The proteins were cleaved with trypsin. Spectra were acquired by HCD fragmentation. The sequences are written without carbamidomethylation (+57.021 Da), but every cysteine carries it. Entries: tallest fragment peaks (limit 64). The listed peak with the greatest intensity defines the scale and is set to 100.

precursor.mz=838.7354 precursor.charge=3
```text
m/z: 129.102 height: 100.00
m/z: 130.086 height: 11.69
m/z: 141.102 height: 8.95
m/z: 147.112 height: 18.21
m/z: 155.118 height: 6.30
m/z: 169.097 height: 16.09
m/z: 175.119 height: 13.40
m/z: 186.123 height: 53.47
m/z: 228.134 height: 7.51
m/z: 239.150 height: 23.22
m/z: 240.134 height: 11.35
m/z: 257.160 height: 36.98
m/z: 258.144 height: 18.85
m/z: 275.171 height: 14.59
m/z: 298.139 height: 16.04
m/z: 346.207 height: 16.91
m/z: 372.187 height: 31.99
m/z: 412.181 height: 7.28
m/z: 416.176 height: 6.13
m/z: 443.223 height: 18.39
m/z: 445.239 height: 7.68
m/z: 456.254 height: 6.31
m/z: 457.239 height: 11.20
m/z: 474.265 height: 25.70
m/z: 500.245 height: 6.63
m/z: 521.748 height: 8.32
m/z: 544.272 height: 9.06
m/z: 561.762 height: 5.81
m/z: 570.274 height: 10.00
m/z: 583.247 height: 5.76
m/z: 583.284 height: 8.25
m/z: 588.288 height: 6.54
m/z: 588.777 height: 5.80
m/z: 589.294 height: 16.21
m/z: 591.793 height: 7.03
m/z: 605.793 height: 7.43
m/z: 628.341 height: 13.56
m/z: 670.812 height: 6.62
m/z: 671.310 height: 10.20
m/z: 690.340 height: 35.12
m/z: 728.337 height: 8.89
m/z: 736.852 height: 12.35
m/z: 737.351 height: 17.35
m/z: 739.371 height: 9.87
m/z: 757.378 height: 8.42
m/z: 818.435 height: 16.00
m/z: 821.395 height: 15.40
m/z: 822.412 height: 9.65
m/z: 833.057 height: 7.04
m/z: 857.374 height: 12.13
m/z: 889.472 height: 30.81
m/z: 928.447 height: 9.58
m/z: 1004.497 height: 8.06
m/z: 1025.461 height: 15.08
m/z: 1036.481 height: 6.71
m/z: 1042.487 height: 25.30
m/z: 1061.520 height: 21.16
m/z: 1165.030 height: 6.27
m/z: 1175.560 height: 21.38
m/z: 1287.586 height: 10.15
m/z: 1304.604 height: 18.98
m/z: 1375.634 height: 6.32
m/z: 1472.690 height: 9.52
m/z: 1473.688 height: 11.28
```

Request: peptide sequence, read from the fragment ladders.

Precursor m/z 838.7354, charge 3+, neutral mass 2513.184 Da.

y series, reading in from the C-terminus, initial value water plus a proton (19.018):
y1 147.112: +128.094 = K
y2 275.171: +128.059 = Q
y3 346.207: +71.036 = A
y4 474.265: +128.058 = Q
y5 589.294: +115.029 = D
y6 690.340: +101.046 = T
y7 818.435: +128.095 = K
y8 889.472: +71.037 = A
y9 1004.497: +115.025 = D
y10 1061.520: +57.023 = G
y11 1175.560: +114.040 = N
y12 1304.604: +129.044 = E
y13 1375.634: +71.030 = A
y14 1472.690: +97.056 = P
Gap from the last y ion to MH+: 1041.50 = an unassigned stretch

b ladder from the N-terminus, baseline proton = 1.007:
b2 186.123: +185.116 = a gap that could be G + K
b3 257.160: +71.037 = A
b4 372.187: +115.027 = D
b5 443.223: +71.036 = A
b6 500.245: +57.022 = G
b7 628.341: +128.096 = K
b8 757.378: +129.037 = E
b10 928.447: +171.069 = a gap that could be G + N
b11 1042.487: +114.040 = N

The steps fix [185.116 Da]ADAGKE[171.069 Da]NPAENGDAKTDQAQK, where a mass stands for residues that they leave open.

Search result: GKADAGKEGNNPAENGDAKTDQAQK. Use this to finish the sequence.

GK accounts for the 185.116 gap (calc. 185.116).
GN accounts for the 171.069 gap (calc. 171.064).
Its calculated mass is 2513.174 Da, and the precursor gives 2513.184.

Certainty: confident, 99%
Fragment annotation: 129.102 is y1-18, 130.086 is y1-17, 147.112 is y1, 169.097 is b2-17, 186.123 is b2, 239.150 is b3-18, 240.134 is b3-17, 257.160 is b3, 258.144 is y2-17, 275.171 is y2, 298.139 is PAE internal, 346.207 is y3, 372.187 is b4, 412.181 is NPAE internal, 416.176 is TDQA internal, 443.223 is b5, 445.239 is y8^2, 456.254 is y4-18, 457.239 is y4-17, 474.265 is y4, 500.245 is b6, 521.748 is b11^2, 561.762 is b12-17^2, 570.274 is b12^2, 588.288 is y11^2, 589.294 is y5, 605.793 is b13^2, 628.341 is b7, 690.340 is y6, 728.337 is y14-17^2, 736.852 is y14^2, 737.351 is y14^2 iso1, 739.371 is b8-18, 757.378 is b8, 818.435 is y7, 833.057 is parent-17^3, 889.472 is y8, 928.447 is b10, 1004.497 is y9, 1025.461 is b11-17, 1036.481 is y20^2, 1042.487 is b11, 1061.520 is y10, 1165.030 is y23^2, 1175.560 is y11, 1287.586 is y12-17, 1304.604 is y12, 1375.634 is y13, 1472.690 is y14, 1473.688 is y14 iso1